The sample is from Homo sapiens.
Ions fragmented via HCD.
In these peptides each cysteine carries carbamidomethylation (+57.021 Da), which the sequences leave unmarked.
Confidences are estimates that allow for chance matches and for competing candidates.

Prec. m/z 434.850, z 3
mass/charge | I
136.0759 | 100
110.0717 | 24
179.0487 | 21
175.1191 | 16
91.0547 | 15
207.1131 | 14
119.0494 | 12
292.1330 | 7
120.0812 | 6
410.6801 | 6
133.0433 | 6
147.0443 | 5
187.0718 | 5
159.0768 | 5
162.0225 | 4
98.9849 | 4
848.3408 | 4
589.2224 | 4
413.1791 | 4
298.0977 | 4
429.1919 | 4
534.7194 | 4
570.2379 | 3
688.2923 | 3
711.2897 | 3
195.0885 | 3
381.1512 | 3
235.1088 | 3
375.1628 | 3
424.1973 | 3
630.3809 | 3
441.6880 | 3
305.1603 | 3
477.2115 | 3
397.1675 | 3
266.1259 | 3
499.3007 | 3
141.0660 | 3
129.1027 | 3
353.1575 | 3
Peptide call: YADAGHVCHLC
ID confidence: confident, 99%
Formula: C54H79N17O17S2; Matched intensity: 70%; Backbone bonds with an ion: 10 of 10; Source protein: Epidermal growth factor receptor (EGFR, P00533); Location: 610-620; Measured neutral mass: 1301.528 Da; Order taken from the database: none
Labelled peaks:
* 136.0759 = imm. Y
* 110.0717 = imm. H
* 179.0487 = y1
* 207.1131 = a2
* 292.1330 = y2
* 133.0433 = imm. C(cam)
* 187.0718 = int AD
* 159.0768 = int AD-28
* 589.2224 = y4
* 413.1791 = y6^2
* 298.0977 = int CH
* 429.1919 = y3
* 534.7194 = y9^2
* 570.2379 = y10^2
* 688.2923 = y5
* 195.0885 = int GH
* 381.1512 = int DAGH
* 235.1088 = b2
* 441.6880 = y7^2
* 477.2115 = y8^2
* 397.1675 = int HVC
* 266.1259 = int AGH